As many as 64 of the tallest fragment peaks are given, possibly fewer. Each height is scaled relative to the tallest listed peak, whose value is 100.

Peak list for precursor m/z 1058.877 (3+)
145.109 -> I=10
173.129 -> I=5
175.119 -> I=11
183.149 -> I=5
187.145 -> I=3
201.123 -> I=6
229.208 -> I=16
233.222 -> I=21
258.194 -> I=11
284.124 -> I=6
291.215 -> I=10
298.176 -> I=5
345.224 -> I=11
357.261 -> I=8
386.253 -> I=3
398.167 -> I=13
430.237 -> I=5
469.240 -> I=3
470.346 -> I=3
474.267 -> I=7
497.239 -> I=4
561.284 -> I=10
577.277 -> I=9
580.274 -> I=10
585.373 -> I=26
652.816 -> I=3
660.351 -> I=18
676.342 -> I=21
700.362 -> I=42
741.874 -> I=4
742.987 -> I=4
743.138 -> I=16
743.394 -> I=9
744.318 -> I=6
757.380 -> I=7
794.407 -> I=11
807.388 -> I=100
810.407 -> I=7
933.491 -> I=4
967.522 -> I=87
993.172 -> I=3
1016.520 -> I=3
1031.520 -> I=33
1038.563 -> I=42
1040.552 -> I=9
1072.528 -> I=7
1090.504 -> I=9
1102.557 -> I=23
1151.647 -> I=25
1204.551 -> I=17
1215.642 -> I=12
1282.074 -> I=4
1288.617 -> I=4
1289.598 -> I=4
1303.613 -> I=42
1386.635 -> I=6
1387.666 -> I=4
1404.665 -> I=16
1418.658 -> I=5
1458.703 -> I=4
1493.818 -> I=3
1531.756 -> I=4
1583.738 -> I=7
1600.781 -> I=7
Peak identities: 145.11 whole tag, 175.12 y1, 284.12 internal PGE, 345.22 y3, 398.17 internal PGEN, 430.24 b3, 474.27 y4, 497.24 internal PGENV, 577.28 b4, 676.34 b5, 757.38 y7-CH4SO, 807.39 b6, 967.52 y9-CH4SO, 1031.52 y9, 1038.56 y10-CH4SO, 1090.50 b9, 1102.56 y10, 1151.65 y11-CH4SO, 1204.55 b10, 1215.64 y11, 1303.61 b11, 1404.67 b12, 1600.78 b14-H2O
First choice: (+144.10)-GVEM(+15.99)VMPGENVTITVELIAPIAM(+15.99)EEGLR
Certainty: 0.55
Close rivals: (+144.10)-GVEMVM(+15.99)PGENVTITVELIAPIAM(+15.99)EEGLR, probability 0.45
Localization is not certain.
Precursor neutral mass: 3173.609 Da
Likely also present: (+144.10)-LVLDIETDGSIDPEEAVR (2+), giving 357.26 b2, 470.35 b3, 585.37 b4, 700.36 y6, 1072.53 y10

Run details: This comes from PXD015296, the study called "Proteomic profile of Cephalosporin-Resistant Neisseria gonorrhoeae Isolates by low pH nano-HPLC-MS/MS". The origin of the sample is Neisseria gonorrhoeae. The study compares the whole-cell proteomes of three extended-spectrum cephalosporin-resistant Neisseria gonorrhoeae clinical isolates with the susceptible reference strain ATCC 49226 to explore resistance mechanisms. All four strains were labelled with iTRAQ 4plex, mixed, and fractionated by high-pH reversed-phase chromatography before low-pH nano-LC-MS/MS. The sample: material: cells; medium: GC agar; time: 20 h growth; extract: whole-cell lysate, tryptic peptides; itraq channels: reference strain ATCC 49226 (114) and three cephalosporin-resistant clinical isolates (115, 116, 117). Digest: trypsin. Instrument of acquisition: Q Exactive.